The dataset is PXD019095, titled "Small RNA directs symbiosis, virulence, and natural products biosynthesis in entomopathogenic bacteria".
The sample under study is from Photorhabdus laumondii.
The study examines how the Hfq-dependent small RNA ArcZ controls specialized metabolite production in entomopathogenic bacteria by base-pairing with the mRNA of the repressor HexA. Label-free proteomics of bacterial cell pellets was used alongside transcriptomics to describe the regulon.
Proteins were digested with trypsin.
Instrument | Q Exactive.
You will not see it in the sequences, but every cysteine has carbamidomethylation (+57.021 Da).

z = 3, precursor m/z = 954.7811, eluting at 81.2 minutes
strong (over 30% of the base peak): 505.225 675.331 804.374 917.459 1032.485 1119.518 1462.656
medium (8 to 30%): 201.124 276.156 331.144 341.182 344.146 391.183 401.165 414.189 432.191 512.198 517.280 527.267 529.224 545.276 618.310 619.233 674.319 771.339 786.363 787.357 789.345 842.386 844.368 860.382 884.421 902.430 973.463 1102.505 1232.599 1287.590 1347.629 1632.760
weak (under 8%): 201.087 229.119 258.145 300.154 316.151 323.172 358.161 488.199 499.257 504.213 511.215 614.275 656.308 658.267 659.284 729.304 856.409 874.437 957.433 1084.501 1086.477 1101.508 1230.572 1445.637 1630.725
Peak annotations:
mz,ion
276.156,y2 +EK
391.183,y3 +D
505.225,y4 +N
618.310,y5 +L
675.331,y6 +G
804.374,y7 +E
917.459,y8 +I
1032.485,y9 +D
1119.518,y10 +S
1232.599,y11 +L
1347.629,y12 +D
1462.656,y13 +D
1632.760,y15 +GI
331.144,b3 +GIC
432.191,b4 +T
545.276,b5 +L
674.319,b6 +E
789.345,b7 +D
902.430,b8 +L
973.463,b9 +A
1102.505,b10 +E
1230.572,b11 +Q
1287.590,b12 +G
1630.725,b15 +IDD
258.145,y2-H2O
488.199,y4-NH3
786.363,y7-H2O
1101.508,y10-H2O
1445.637,y13-NH3
527.267,b5-H2O
656.308,b6-H2O
771.339,b7-H2O
884.421,b8-H2O
1084.501,b10-H2O
517.280,a5
874.437,a8
201.087,internal AE
201.124,internal LS
229.119,internal DL
300.154,internal DLA
316.151,internal DLS
344.146,internal IDD
358.161,internal LED
401.165,internal GIDD
504.213,internal CTLE
787.357,y7-H2O isotope
Ranked matches:
#1 GICTLEDLAEQGIDDLSDIEGLNDEK [99%]
Modified residues: only the fixed ones | Elemental formula: C118H192N30O50S | Intensity explained: 86% | Cleavages seen: 22 of 25 | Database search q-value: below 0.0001 | From protein: Transcription termination/antitermination protein NusA (nusA, A0A6L9JKR9) | Protein positions: 459-484 | Protein's organism: Photorhabdus laumondii | Stretches of unproven order: G1-C3, E25-K26